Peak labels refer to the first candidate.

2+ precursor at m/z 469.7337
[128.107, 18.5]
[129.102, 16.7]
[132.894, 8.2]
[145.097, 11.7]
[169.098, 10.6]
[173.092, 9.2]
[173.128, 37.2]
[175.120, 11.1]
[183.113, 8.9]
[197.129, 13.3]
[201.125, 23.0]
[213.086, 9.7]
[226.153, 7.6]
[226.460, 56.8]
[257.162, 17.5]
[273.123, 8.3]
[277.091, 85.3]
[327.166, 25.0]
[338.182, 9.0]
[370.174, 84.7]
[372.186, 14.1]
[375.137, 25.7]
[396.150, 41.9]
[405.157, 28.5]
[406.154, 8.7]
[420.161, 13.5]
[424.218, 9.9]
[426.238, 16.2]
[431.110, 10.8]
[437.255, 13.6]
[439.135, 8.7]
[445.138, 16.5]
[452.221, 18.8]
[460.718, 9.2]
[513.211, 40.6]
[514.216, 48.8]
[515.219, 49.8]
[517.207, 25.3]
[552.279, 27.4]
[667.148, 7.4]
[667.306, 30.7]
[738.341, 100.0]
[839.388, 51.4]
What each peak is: 173.128 is a2; 175.120 is y1; 183.113 is b2-H2O; 201.125 is b2; 338.182 is y2; 437.255 is y3; 552.279 is y4; 667.306 is y5; 738.341 is y6; 839.388 is y7
Call: VTADDVYR
Posterior probability: 0.99
Also possible: none
Mods: none; Intensity explained: 29%; Bonds covered: 7 of 7; Precursor neutral mass: 937.453 Da

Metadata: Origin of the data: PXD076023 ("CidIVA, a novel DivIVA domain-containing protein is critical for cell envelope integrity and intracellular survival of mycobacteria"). FLAG immunoprecipitation from cell lysates; reduction with TCEP, alkylation with iodoacetamide, trypsin digestion 16 h at 37 °C, C18 cleanup; LC-MS/MS on Orbitrap, Proteome Discoverer results. Recorded for this sample: organism: Mycobacterium smegmatis; material: cell lysate immunoprecipitate; treatment: anti-FLAG pull-down; time: 12 h growth. Protease for the digest: trypsin. These are HCD spectra acquired on orbitrap.